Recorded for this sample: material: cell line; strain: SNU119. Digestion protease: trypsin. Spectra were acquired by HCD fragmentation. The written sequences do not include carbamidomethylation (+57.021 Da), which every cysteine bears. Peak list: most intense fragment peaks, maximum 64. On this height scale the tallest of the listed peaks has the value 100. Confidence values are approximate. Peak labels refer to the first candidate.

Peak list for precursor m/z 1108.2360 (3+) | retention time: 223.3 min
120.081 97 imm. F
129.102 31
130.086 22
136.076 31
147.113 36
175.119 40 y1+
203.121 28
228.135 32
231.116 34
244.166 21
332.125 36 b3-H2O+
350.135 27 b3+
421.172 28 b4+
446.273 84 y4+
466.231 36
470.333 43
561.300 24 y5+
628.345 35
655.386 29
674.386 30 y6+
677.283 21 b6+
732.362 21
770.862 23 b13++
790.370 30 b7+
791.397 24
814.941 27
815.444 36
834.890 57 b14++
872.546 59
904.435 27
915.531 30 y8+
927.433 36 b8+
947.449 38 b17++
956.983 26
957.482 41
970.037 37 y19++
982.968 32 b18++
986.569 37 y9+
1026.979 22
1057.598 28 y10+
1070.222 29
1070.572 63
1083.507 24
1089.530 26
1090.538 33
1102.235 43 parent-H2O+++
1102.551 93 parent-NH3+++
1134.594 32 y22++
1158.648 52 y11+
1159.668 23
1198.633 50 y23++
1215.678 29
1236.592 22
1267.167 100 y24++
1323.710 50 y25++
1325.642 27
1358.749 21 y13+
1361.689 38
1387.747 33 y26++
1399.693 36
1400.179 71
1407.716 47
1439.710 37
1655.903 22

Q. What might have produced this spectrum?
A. DSFAQQLHQEAERQPGAASLTAAQLLDTLGR
Reliability: 0.99